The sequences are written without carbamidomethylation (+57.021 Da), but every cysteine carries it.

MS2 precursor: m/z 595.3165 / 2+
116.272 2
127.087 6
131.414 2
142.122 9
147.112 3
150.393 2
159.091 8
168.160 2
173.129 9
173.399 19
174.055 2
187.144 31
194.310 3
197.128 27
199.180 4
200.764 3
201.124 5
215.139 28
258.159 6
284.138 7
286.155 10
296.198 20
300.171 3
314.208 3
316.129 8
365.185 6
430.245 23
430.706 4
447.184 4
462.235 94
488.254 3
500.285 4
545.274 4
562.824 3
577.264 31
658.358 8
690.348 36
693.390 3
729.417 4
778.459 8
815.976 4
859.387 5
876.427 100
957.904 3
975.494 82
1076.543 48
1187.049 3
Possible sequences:
#1 ITVWLDPW[Dioxidation]K, probable, 90%
Modified residues: dioxidation on W8 | Chemical formula: C58H84N12O15 | Monoisotopic mass: 1188.6179 Da | Precursor mass error: +0.5 ppm | Matched intensity: 81% | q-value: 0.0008 | Protein match: Lipid II flippase FtsW (ftsW1, A0A0D8FXQ0) | Species: Ferrimicrobium acidiphilum | Order not shown by the fragments: none
What each peak is:
* 147.11 = y1
* 159.09 = imm(W)
* 173.13 = internal TV-CO
* 187.14 = a2
* 197.13 = b2-H2O
* 201.12 = internal TV
* 215.14 = b2
* 258.16 = internal VW-CO
* 286.16 = internal VW
* 296.20 = b3-H2O
* 300.17 = internal WL
* 314.21 = b3
* 316.13 = internal PW[Dioxidation]
* 365.19 = y2
* 462.24 = y3
* 488.25 = y7^2
* 500.29 = b4
* 577.26 = y4
* 690.35 = y5
* 876.43 = y6
* 975.49 = y7
* 1076.54 = y8

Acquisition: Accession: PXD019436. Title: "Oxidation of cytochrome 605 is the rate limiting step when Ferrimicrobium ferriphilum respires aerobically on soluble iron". organism=Ferrimicrobium acidiphilum DSM 19497. The study asks which respiratory proteins let the acidophilic actinobacterium Ferrimicrobium acidiphilum oxidise extracellular ferrous iron, combining in situ absorbance kinetics on intact cells with genomic and proteomic analysis. For the proteome, a single cell pellet was digested and fractionated offline into 12 fractions, each analysed by LC-MS/MS. Conditions of this sample: run type: fraction series; strain: DSM 19497; material: cells; fraction: basic reverse phase fraction 04. Proteins were cut into peptides with trypsin. Fragment spectra were generated by HCD and measured on Orbitrap Fusion.